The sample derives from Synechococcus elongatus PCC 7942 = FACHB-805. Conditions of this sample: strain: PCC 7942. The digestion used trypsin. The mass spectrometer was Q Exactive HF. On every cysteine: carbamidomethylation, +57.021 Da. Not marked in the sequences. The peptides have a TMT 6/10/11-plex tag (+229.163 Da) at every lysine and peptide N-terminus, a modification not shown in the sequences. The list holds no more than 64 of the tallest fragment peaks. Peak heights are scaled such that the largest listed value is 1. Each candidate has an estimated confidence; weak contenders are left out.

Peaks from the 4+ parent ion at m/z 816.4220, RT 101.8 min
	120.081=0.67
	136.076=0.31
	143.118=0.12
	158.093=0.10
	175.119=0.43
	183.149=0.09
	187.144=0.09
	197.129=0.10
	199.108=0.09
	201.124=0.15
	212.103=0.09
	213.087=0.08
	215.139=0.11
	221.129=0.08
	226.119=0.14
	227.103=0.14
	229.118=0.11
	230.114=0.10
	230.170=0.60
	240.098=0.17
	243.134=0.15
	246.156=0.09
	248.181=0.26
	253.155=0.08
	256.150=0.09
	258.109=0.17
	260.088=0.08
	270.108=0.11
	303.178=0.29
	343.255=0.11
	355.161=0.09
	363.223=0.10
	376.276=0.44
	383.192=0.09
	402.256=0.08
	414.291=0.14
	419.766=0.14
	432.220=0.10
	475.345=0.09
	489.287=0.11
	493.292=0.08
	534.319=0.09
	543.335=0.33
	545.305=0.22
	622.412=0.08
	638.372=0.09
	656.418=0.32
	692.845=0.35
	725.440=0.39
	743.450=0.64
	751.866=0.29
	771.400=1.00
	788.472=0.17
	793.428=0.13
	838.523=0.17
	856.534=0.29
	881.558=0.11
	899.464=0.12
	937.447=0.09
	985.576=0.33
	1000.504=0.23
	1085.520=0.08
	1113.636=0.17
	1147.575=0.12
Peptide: LAELSLEQLDATLSGDETFTQPELEQR
Chance of being right: 0.99
Modified residues: only the fixed ones
Formula: C138[13C]4H229N34[15N]O52
Intensity explained: 69%
Bond coverage: 16 of 26
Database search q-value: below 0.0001
Precursor neutral mass: 3261.659 Da
Residues the ladder does not order: L9-T18, P22-E23
Identified fragments:
- F immonium, 120.08
- y1-NH3, 158.09
- y1, 175.12
- int. TL-CO, 187.14
- int. TL-H2O, 197.13
- int. PE-CO, 199.11
- int. LS, 201.12
- int. TQ-H2O, 212.10
- int. TL, 215.14
- int. QP, 226.12
- int. PE, 227.10
- int. LD, 229.12
- int. TQ, 230.11
- tag ion, 230.17
- int. EQ-H2O, 240.10
- int. EL, 243.13
- int. EQ, 258.11
- int. SGD, 260.09
- y2, 303.18
- b1, 343.26
- int. QPE, 355.16
- b2, 414.29
- y3, 432.22
- b3, 543.34
- y4, 545.31
- b4, 656.42
- b5-H2O, 725.44
- b5, 743.45
- y6, 771.40
- b6-H2O, 838.52
- b6, 856.53
- y7, 899.46
- b7, 985.58
- y8, 1000.50
- b8, 1113.64
- y9, 1147.58